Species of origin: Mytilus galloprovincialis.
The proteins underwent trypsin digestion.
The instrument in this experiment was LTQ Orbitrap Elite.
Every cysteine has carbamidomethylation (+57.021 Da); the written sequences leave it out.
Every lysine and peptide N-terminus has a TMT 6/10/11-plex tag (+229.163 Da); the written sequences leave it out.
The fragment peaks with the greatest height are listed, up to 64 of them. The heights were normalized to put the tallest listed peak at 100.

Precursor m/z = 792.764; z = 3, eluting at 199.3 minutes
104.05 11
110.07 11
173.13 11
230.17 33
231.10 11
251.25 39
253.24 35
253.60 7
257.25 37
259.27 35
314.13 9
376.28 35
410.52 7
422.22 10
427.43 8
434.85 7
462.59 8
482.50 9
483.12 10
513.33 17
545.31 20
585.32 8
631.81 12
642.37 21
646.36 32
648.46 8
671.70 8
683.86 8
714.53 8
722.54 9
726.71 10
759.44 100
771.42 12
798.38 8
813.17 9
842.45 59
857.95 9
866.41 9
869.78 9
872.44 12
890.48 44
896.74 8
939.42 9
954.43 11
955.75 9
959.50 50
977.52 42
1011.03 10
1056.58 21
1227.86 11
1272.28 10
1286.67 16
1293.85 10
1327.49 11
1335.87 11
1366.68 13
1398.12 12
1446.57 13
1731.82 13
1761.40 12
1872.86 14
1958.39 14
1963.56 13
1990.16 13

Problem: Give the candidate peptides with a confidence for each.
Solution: LSDTLMSITETLAEEHK
P(correct): 0.99

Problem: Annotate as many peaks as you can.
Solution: 104.05 (imm M); 110.07 (imm H); 230.17 (cleaved tag); 231.10 (int(TE)); 376.28 (y1); 513.33 (y2); 545.31 (b3); 642.37 (y3); 646.36 (b4); 759.44 (b5); 771.42 (y4); 842.45 (y5); 890.48 (b6); 959.50 (b7-H2O); 977.52 (b7); 1056.58 (y7); 1286.67 (y9)